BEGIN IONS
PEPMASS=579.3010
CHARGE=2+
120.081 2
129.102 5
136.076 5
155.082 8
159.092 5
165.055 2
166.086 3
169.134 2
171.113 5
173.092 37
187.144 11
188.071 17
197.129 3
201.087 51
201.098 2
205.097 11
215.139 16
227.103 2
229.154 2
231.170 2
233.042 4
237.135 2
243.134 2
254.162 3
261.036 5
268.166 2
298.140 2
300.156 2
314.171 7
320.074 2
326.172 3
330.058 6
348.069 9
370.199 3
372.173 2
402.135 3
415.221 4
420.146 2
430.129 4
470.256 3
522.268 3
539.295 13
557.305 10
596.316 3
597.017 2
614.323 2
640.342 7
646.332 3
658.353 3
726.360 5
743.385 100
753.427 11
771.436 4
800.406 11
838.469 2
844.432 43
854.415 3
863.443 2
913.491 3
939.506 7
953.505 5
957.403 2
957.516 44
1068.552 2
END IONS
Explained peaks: 205.097 y1+ +W, 646.332 y5+, 743.385 y6+ +P, 844.432 y7+ +T, 957.516 y8+ +L, 201.087 b2+ +AE, 314.171 b3+ +L, 415.221 b4+ +T, 953.505 b9+, 726.360 y6-NH3+, 939.506 y8-H2O+, 470.256 y8-H2O++, 1068.552 y9-H2O+, 173.092 a2+, 171.113 int LG, 187.144 int LT-CO, 197.129 int LT-H2O, 215.139 int LT, 243.134 int EL, 254.162 int PR, 539.295 int PRLGD, 159.092 imm(W)
Sequence: AELTPRLGDW
Est. probability: 99%
Chemical formula: C52H80N14O16
Calculated monoisotopic mass: 1156.5877 Da
Bonds covered: 5 of 9
Source protein: 2-hydroxyacyl-CoA lyase (hacl-1, Q17474)
Position in protein: 389-398
Precursor neutral mass: 1156.587 Da

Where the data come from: The sample derives from Caenorhabditis elegans. Sample conditions: strain: syp-4::ha(ie29); gfp::cosa-1(meIs8); genotype: HA-tagged SYP-4, GFP-tagged COSA-1; material: meiotic nuclei from germline; time: young adult (48 hours after L1); medium: peptone-enriched nematode growth medium with E. coli OP50; treatment: bait: anti-HA antibody (SYP-4::HA); extract: anti-HA immunoprecipitation, in-gel digestion. For digestion, chymotrypsin was used.